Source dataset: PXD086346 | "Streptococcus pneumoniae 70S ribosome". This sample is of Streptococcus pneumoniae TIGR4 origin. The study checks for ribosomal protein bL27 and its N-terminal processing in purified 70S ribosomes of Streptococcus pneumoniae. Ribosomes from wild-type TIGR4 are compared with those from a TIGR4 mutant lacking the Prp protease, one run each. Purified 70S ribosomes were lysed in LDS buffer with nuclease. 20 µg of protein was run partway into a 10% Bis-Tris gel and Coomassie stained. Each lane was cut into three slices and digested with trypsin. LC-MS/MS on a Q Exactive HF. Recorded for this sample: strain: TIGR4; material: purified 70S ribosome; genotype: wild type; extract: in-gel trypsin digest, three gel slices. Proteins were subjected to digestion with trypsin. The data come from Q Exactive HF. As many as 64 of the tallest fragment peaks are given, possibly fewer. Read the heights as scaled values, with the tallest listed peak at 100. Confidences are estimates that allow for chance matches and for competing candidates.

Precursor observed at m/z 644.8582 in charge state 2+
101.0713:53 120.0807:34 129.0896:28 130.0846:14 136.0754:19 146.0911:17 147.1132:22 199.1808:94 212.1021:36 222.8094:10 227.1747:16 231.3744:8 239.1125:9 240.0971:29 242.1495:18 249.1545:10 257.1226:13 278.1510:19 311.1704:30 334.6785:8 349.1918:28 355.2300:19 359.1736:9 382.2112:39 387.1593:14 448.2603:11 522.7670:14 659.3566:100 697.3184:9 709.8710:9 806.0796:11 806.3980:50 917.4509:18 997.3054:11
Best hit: LLQQFPNVAMK
Posterior probability: 0.99
Formula: C59H97N15O15S
Precursor mass error: +0.7 ppm
Bond coverage: 6 of 10
Source protein: Protein DltD (dltD, A0A0H2US53)
Position in protein: 167-177
Neutral mass: 1287.702 Da
Stretches of unproven order: Q3-F5, P6-N7
Fragment matches: y1 +K (147.11); y2 +M (278.15); y3 +A (349.19); y4 +V (448.26); y6 +PN (659.36); b2 +LL (227.17); y1-NH3 (130.08); y8-NH3 (917.45); a2 (199.18); int(PN) (212.10); int(LQ) (242.15); int(PNV) (311.17); int(FPN) (359.17); int(PNVA) (382.21); immonium Q (101.07); immonium F (120.08)